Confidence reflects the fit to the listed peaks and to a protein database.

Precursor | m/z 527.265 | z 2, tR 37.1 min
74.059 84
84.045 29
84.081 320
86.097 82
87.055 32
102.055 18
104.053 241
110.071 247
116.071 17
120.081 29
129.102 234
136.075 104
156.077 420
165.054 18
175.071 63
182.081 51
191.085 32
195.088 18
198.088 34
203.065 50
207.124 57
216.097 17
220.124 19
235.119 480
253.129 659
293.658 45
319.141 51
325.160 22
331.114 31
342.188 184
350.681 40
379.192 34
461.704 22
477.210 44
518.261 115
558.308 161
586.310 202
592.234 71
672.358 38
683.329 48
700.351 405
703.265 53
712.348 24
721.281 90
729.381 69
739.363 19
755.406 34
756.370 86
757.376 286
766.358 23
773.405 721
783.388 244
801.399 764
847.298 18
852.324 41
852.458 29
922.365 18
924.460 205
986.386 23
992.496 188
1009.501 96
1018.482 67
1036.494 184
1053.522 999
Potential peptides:
1. RANPFNTPH, 0.99
PTMs: none; Molecular formula: C46H68N16O13; Intensity explained: 64%; Bonds covered: 6 of 8; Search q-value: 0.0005; From protein: Solute carrier family 25 member 3 (SLC25A3, Q00325); Position in protein: 10-18; Organism: Homo sapiens
Annotation: immonium T at 74.059 | immonium N at 87.055 | immonium H at 110.071 | immonium F at 120.081 | y1 at 156.077 | b4²⁺ at 220.124 | y2-H2O at 235.119 | y2 at 253.129 | b5²⁺ at 293.658 | b3-NH3 at 325.160 | b3 at 342.188 | b6²⁺ at 350.681 | p-H2O²⁺ at 518.261 | b5 at 586.310 | a6 at 672.358 | b6-NH3 at 683.329 | b6 at 700.351 | y6 at 712.348 | a7 at 773.405 | b7-H2O at 783.388 | b7 at 801.399 | p at 1053.522

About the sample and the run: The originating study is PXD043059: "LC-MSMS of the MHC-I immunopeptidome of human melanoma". Source organism: Homo sapiens. Conditions of this sample: extract: MHC class I immunoprecipitated peptides. No protease was used to prepare these peptides. Instrument used: orbitrap.